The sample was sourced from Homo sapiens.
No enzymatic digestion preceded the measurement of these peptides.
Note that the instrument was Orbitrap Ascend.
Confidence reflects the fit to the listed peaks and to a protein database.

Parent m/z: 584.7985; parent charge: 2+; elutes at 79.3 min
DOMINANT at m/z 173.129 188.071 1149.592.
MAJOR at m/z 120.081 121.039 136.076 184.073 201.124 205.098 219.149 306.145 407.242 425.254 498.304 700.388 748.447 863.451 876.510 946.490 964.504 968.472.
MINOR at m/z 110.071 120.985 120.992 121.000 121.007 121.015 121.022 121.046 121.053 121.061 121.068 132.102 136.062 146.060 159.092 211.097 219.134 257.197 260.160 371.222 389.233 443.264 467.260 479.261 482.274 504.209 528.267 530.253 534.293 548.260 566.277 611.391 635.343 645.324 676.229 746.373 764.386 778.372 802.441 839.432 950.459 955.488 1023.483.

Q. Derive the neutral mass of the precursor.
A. Neutral mass: 1167.582 Da; formula: (m/z − 1.00728) × 2.

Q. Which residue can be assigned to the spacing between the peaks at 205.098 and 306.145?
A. Spacing 101.047 -> threonine (T), residue mass 101.048.

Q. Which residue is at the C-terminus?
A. Tryptophan, i.e. W.

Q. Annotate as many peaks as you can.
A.
y1 +W	205.10
y2 +T	306.15
y6	839.43
y7 +E	968.47
b2 +TV	201.12
b6	700.39
b7 +Y	863.45
b8 +T	964.50
y7-H2O	950.46
b8-H2O	946.49
a2	173.13
int(KELY)	534.29
imm. Y	136.08
imm. W	159.09

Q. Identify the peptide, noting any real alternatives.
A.
1) TVEKELYTW: 99%

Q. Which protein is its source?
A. Serine/threonine-protein kinase Nek9 (NEK9, Q8TD19), residues 385 to 393.

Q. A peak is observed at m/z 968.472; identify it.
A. m/z 968.472: y7, the last 7 residues (EKELYTW), charge 1+.

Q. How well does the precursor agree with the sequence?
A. The mass error is +1.1 ppm, as the calculated m/z is 584.7979.